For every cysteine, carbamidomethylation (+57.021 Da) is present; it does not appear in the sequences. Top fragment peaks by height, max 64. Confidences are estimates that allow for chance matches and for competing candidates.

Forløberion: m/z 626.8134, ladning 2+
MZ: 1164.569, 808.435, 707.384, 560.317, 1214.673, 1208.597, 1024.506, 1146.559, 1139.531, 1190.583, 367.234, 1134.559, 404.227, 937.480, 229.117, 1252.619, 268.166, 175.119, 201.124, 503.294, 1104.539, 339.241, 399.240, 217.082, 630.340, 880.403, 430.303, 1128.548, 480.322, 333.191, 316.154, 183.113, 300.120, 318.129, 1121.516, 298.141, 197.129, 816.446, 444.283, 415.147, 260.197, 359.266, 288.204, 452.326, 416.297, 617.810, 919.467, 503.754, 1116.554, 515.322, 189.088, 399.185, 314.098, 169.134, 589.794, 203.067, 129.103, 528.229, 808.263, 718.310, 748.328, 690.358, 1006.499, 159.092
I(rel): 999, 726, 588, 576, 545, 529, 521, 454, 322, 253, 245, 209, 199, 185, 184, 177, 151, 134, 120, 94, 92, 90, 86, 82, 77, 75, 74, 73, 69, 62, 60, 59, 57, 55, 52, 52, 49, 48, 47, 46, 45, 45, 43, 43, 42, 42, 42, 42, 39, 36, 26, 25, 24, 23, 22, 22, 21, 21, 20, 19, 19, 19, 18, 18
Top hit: LN(+0.98)SETFGVASAR 0.99
Modified residues: deamidation on N2
Calculated monoisotopic mass: 1251.6095 Da
Precursor mass error: +2.2 ppm
Share of listed intensity explained: 48%
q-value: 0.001
Residues the ladder does not order: S10-A11
Annotation: y1 175.119, SE-CO internal 189.088, a2 201.124, N(+0.98)S internal 203.067, SE internal 217.082, b2 229.117, b3-H2O 298.141, SET-H2O internal 300.120, b3 316.154, SET internal 318.129, y3 333.191, y4 404.227, y5 503.294, y10-H2O++ 503.754, b5-H2O 528.229, y6 560.317, prec-H2O++ 617.810, y7-NH3 690.358, y7 707.384, y8 808.435, y9-H2O 919.467, y9 937.480, y10-H2O 1006.499, y10 1024.506, y11-H2O 1121.516, y11 1139.531, prec 1252.619

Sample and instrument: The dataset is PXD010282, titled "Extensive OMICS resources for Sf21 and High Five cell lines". Species listed for the study: Spodoptera frugiperda and Trichoplusia ni. Sample conditions: strain: High Five; material: cells; extract: tryptic peptides, high pH reversed-phase prefractionated; method: MaxQuant Andromeda peak list, HCD FTMS. Protein digestion was performed with trypsin. Multiply charged fragments may be listed at their singly charged m/z, since the data were charge-deconvoluted.